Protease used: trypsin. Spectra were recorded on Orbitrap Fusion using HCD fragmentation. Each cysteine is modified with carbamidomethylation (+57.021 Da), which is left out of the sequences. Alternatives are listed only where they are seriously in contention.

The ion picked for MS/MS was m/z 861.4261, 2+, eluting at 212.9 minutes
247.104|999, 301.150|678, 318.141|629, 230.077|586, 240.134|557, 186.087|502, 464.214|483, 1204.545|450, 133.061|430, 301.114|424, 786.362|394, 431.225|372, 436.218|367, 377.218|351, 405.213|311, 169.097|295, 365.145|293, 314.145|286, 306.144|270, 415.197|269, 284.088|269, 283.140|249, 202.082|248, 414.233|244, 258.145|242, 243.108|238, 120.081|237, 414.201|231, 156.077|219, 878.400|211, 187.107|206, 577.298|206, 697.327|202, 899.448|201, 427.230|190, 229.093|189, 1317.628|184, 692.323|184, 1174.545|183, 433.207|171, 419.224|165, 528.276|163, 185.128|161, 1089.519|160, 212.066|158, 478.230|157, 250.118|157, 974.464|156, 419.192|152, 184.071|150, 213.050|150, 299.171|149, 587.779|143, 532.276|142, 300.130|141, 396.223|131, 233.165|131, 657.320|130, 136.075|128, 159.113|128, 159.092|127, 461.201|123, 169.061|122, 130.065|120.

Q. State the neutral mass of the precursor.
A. 1720.838 Da [(m/z − 1.00728) × 2].

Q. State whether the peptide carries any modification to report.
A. No, nothing to report.

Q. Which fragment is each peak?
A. 133.06: y1 +N | 247.10: y2 +N | 318.14: y3 +A | 431.23: y4 +I | 187.11: b2 +VS | 301.15: b3 +N | 464.21: b4 +Y | 577.30: b5 +I | 692.32: b6 +D | 878.40: b7 +W | 229.09: y2-H2O | 230.08: y2-NH3 | 300.13: y3-H2O | 301.11: y3-NH3 | 414.20: y4-NH3 | 169.10: b2-H2O | 283.14: b3-H2O | 974.46: b8-NH3 | 1174.55: b10-H2O | 159.11: a2 | 436.22: a4 | 184.07: int. SN-H2O | 185.13: int. IA | 186.09: int. AN | 202.08: int. SN | 299.17: int. IAN | 365.15: int. SNY | 414.23: int. INSV | 415.20: int. IDW | 478.23: int. SNYI | 136.08: imm. Y | 159.09: imm. W

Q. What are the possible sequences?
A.
  VSNYIDWINSVIANN (0.99)